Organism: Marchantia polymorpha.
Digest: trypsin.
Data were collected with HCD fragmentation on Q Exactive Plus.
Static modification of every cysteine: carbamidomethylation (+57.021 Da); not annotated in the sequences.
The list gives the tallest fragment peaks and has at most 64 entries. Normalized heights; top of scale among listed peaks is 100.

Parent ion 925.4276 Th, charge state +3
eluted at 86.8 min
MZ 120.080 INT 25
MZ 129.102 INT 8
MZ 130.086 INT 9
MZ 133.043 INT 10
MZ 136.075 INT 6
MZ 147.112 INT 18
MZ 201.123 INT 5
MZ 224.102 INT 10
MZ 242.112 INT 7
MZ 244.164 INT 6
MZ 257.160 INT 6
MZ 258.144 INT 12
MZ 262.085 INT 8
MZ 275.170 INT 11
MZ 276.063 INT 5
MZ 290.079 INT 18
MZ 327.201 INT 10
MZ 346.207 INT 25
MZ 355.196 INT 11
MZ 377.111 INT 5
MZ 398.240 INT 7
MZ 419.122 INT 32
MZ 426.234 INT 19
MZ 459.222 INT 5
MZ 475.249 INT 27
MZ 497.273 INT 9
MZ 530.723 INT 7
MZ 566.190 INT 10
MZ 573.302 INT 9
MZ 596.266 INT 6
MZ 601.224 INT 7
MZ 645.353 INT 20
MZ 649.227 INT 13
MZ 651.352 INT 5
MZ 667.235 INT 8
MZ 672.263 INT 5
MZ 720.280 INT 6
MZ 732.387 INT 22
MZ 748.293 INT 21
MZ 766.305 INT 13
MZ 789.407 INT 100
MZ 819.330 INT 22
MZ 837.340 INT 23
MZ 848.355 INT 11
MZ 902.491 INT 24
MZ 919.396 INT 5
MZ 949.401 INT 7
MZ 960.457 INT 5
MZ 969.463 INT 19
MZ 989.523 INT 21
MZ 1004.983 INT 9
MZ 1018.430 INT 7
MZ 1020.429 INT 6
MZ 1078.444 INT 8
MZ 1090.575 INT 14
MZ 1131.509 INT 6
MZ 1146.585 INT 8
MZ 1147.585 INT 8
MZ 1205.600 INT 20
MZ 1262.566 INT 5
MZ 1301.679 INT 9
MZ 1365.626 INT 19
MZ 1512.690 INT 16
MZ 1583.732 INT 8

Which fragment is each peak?
147.112 (y1), 275.170 (y2), 346.207 (y3), 475.249 (y4), 645.353 (y6), 732.387 (y7), 789.407 (y8), 902.491 (y9), 989.523 (y10), 1090.575 (y11), 1205.600 (y12), 1365.626 (y13), 1512.690 (y14), 1583.732 (y15), 969.463 (y19++), 1004.983 (y20++), 290.079 (b2), 419.122 (b3), 566.190 (b4), 667.235 (b5), 766.305 (b6), 837.340 (b7), 1078.444 (b10), 1262.566 (b12), 129.102 (y1-H2O), 130.086 (y1-NH3), 257.160 (y2-H2O), 258.144 (y2-NH3), 960.457 (y19-H2O++), 649.227 (b5-H2O), 748.293 (b6-H2O), 819.330 (b7-H2O), 133.043 (a1), 262.085 (a2), 201.123 (internal-TV), 224.102 (internal-PSG-H2O), 242.112 (internal-PSG), 276.063 (internal-CD), 355.196 (internal-VAPS), 377.111 (internal-CDT), 426.234 (internal-PSGLA), 573.302 (internal-PSGLAF), 120.080 (imm(F))

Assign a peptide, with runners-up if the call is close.
CEEFTVAPSGLAFCDTSIGSGIEAQK, probability 0.99

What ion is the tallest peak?
mz=789.407; ion=y8; description=the last 8 residues (GSGIEAQK), charge 1+